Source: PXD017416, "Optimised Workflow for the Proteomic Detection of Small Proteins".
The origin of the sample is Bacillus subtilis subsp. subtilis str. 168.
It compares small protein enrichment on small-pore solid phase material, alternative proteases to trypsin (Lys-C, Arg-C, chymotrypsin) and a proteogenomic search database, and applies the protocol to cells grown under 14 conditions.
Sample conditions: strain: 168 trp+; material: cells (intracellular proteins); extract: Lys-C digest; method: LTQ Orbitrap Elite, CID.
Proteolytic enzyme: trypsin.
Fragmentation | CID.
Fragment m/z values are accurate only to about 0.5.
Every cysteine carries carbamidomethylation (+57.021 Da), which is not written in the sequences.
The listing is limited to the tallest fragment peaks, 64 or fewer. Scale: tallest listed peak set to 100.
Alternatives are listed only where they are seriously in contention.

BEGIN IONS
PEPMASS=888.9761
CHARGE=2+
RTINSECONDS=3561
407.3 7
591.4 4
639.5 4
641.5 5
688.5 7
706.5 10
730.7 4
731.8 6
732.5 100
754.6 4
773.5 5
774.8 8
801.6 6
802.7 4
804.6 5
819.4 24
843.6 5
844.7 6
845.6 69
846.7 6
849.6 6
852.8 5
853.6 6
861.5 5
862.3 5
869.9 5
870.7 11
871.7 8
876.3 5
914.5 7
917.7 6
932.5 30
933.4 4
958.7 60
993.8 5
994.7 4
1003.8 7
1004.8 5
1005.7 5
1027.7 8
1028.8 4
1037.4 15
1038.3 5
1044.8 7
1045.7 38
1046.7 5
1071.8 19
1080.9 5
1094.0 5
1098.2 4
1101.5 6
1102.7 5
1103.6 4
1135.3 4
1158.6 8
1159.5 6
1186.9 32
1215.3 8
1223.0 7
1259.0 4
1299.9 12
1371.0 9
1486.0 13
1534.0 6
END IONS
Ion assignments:
732.5  y6
845.6  y7 +L
958.7  y8 +L
1071.8  y9 +I
1186.9  y10 +D
1299.9  y11 +L
1371.0  y12 +A
1486.0  y13 +D
591.4  b5
706.5  b6 +D
819.4  b7 +I
932.5  b8 +L
1045.7  b9 +L
1534.0  b13
688.5  b6-H2O
801.6  b7-H2O
914.5  b8-H2O
1027.7  b9-H2O
802.7  b7-H2O M+1
846.7  y7 M+1
933.4  b8 M+1
1046.7  b9 M+1
Proposed sequence: YQDALDILLPVEYPK (0.99)
Theoretical neutral mass: 1775.9346 Da | Precursor error: +1.7 ppm | Intensity explained: 66% | From protein: Trigger factor (tig, P80698) | Observed mass: 1775.938 Da | Peptide ends: one end was not made by the enzyme | Stretches of unproven order: Y1-Q2, P10-Y13, P14-K15